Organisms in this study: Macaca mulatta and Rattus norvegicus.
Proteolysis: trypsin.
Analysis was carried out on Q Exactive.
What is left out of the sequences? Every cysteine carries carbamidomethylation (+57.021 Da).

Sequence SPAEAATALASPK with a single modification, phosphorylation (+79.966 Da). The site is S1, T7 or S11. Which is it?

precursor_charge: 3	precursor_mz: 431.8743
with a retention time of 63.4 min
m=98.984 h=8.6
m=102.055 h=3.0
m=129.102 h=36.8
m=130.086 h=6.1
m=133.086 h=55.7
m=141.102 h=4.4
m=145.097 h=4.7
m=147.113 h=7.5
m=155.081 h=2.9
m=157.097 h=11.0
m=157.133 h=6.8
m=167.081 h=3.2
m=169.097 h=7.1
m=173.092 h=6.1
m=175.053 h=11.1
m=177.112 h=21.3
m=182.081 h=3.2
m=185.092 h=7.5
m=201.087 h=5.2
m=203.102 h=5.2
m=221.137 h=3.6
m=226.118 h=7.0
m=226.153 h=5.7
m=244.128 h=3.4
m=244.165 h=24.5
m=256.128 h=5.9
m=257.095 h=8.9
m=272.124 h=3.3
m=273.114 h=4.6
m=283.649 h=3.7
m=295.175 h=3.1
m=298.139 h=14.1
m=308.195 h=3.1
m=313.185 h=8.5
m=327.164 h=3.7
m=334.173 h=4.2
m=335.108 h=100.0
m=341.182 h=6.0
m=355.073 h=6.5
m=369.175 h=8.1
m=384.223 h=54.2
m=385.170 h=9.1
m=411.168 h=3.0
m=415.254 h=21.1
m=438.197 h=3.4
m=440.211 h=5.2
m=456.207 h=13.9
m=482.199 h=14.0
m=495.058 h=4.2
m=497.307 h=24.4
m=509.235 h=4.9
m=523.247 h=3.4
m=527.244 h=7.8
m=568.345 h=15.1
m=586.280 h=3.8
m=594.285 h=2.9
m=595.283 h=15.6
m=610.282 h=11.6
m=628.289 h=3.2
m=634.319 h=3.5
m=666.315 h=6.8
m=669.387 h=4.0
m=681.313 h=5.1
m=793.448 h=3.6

Agreement with y4 at 482.199, b7 at 628.289 and y6 at 666.315 is found for S11 but not for T7. Modification at S11 explains b5 at 456.207, y4 at 482.199 and y5 at 595.283; modification at S1 does not. Localized to S11: SPAEAATALAS(ph)PK.

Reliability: 99%
Ions assigned: 102.055 immonium E, 129.102 y1-H2O, 130.086 y1-NH3, 147.113 y1, 157.097 a2, 167.081 b2-H2O, 185.092 b2, 226.118 AAT-H2O internal, 226.153 y2-H2O, 244.128 AAT internal, 244.165 y2, 256.128 b3, 272.124 AEA internal, 298.139 PAE internal, 313.185 y3-H3PO4, 369.175 PAEA internal, 384.223 y4-H3PO4, 385.170 b4, 411.168 y3, 438.197 b5-H2O, 440.211 PAEAA internal, 456.207 b5, 482.199 y4, 497.307 y5-H3PO4, 509.235 b6-H2O, 527.244 b6, 568.345 y6-H3PO4, 595.283 y5, 610.282 b7-H2O, 628.289 b7, 666.315 y6, 669.387 y7-H3PO4, 681.313 b8-H2O